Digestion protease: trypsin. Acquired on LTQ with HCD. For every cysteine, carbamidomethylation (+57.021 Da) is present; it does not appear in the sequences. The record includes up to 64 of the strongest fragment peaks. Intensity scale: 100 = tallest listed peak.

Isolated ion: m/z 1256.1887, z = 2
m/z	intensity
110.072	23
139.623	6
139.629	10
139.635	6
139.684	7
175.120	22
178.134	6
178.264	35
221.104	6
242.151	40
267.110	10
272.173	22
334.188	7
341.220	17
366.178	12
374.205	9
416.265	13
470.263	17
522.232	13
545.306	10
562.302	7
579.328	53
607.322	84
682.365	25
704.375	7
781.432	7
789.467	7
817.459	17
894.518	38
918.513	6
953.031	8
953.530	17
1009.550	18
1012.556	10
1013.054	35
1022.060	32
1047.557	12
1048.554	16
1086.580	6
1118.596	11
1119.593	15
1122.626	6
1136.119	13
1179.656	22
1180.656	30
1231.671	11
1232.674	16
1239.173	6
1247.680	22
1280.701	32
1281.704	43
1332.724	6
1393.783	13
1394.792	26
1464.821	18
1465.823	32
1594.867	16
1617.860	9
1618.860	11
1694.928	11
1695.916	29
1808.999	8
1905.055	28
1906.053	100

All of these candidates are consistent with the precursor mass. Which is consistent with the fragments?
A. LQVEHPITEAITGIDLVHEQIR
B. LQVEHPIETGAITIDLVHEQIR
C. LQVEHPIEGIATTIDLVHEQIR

The answer is A. b and y ions matched in the spectrum: 28 for A, 21 for B and 19 for C.

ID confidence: high
Peaks accounted for:
y1: 175.120
y3: 416.265
y4: 545.306
y5: 682.365
y6: 781.432
y7: 894.518
y8: 1009.550
y9: 1122.626
y10: 1179.656
y11: 1280.701
y12: 1393.783
y13: 1464.821
y15: 1694.928
y17: 1905.055
y17^2: 953.031
b2: 242.151
b3: 341.220
b4: 470.263
b5: 607.322
b6: 704.375
b7: 817.459
b8: 918.513
b9: 1047.557
b10: 1118.596
b11: 1231.671
b12: 1332.724
b15: 1617.860
b19^2: 1048.554
y18-H2O^2: 1012.556
y18-NH3^2: 1013.054
a5: 579.328
a7: 789.467
precursor-NH3^2: 1247.680
internal EH: 267.110
internal VEH: 366.178
imm. H: 110.072
y17^2 isotope: 953.530
b10 isotope: 1119.593
y10 isotope: 1180.656
b11 isotope: 1232.674
y11 isotope: 1281.704
b15 isotope: 1618.860